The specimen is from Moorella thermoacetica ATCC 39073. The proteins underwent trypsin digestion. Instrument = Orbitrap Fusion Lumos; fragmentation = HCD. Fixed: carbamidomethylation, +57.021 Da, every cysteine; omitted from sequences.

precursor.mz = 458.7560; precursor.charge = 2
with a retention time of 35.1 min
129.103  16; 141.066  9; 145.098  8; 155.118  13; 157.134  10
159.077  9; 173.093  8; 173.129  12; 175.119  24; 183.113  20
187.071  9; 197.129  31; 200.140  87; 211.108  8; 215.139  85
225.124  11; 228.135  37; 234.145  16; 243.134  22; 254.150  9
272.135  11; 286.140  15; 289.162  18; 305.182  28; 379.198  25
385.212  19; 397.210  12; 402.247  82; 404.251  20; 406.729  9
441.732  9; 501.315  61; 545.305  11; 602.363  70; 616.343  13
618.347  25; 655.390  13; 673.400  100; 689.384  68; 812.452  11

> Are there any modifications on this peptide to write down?
No reportable modification.

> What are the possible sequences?
NLADVVASK
Certainty: 0.90
Also possible: none found

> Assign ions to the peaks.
{"129.10": "y1-18", "200.14": "a2", "211.11": "b2-17", "228.14": "b2", "234.15": "y2", "286.14": "ADV internal", "305.18": "y3", "385.21": "ADVV internal", "404.25": "y4", "618.35": "y6", "689.38": "y7"}